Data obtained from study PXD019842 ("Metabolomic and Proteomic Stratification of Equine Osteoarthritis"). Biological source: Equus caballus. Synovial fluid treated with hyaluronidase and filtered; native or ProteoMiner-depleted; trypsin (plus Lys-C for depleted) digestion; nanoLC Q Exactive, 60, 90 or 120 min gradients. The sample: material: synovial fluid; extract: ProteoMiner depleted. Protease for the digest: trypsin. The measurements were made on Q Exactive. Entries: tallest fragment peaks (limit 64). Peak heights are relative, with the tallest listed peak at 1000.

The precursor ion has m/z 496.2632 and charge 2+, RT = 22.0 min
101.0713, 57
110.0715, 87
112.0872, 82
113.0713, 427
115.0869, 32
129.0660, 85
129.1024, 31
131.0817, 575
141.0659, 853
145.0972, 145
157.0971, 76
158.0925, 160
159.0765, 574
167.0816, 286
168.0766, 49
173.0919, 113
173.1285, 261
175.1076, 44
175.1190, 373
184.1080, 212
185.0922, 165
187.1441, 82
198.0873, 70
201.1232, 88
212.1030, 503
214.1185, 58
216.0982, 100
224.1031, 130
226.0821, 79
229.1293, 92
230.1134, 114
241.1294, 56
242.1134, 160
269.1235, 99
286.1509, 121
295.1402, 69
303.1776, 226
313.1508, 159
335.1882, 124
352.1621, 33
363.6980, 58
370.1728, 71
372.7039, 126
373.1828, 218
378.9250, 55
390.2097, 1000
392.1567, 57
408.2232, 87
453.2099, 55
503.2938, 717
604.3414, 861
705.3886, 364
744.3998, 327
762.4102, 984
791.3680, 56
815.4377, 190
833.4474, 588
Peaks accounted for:
| m/z | ion |
|---|---|
| 101.0713 | internal AG-CO |
| 112.0872 | Imm-R-NH3 |
| 129.0660 | internal AG |
| 131.0817 | a2+ |
| 141.0659 | b2-H2O+ |
| 145.0972 | internal TA-CO |
| 158.0925 | y1-NH3+ |
| 159.0765 | b2+ |
| 173.0919 | internal TA |
| 173.1285 | internal IS-CO |
| 175.1190 | y1+ |
| 198.0873 | internal SGA-H2O |
| 201.1232 | internal IS |
| 212.1030 | b3-H2O+ |
| 216.0982 | internal SGA |
| 229.1293 | y2-NH3+ |
| 230.1134 | b3+ |
| 269.1235 | b4-H2O+ |
| 286.1509 | y3-NH3+ |
| 303.1776 | y3+ |
| 370.1728 | b5-H2O+ |
| 372.7039 | y8-H2O++ |
| 373.1828 | y4-NH3+ |
| 390.2097 | y4+ |
| 408.2232 | y9-H2O++ |
| 503.2938 | y5+ |
| 604.3414 | y6+ |
| 705.3886 | y7+ |
| 744.3998 | y8-H2O+ |
| 762.4102 | y8+ |
| 815.4377 | y9-H2O+ |
| 833.4474 | y9+ |
Peptide: GTAGTTISGAR [almost certain]
Modified residues: none; Chemical formula: C39H70N14O16; Theoretical neutral mass: 990.5094 Da; Mass error: +2.4 ppm; Backbone bonds with an ion: 8 of 10; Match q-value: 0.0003; Organism: Equus caballus; Precursor neutral mass: 990.512 Da